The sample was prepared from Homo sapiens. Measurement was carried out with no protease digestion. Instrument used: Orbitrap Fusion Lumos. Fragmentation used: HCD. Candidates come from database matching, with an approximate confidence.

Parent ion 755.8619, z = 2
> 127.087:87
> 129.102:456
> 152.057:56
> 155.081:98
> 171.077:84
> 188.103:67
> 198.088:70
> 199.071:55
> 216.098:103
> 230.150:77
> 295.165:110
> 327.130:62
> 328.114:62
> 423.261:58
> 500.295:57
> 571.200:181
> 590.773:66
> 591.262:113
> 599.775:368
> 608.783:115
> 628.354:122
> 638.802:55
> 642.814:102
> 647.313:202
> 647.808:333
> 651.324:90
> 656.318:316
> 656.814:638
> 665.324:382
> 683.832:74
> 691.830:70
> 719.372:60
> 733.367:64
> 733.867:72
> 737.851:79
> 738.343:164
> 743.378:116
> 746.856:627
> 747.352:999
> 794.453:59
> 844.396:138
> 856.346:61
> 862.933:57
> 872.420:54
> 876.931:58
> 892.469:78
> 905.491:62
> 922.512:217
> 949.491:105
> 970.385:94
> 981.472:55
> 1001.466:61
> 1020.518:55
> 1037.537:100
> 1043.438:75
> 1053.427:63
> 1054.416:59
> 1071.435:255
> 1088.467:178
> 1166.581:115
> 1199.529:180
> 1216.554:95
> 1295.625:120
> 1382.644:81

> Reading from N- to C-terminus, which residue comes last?
Tyrosine, written Y.

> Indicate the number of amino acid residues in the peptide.
12 residues.

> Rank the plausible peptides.
#1 QSEEDQRNTKLY (prob. 99%)

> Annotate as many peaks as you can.
295.165 → y2
423.261 → y3
794.453 → y6
922.512 → y7
1037.537 → y8
1166.581 → y9
1295.625 → y10
1382.644 → y11
691.830 → y11 2+
216.098 → b2
1088.467 → b9
1216.554 → b10
608.783 → b10 2+
665.324 → b11 2+
905.491 → y7-NH3
1020.518 → y8-NH3
198.088 → b2-H2O
199.071 → b2-NH3
327.130 → b3-H2O
328.114 → b3-NH3
571.200 → b5-H2O
856.346 → b7-NH3
970.385 → b8-NH3
1071.435 → b9-NH3
1199.529 → b10-NH3
599.775 → b10-H2O 2+
656.318 → b11-H2O 2+
656.814 → b11-NH3 2+
188.103 → a2
746.856 → parent-H2O 2+
747.352 → parent-NH3 2+
230.150 → internal TK
500.295 → internal RNTK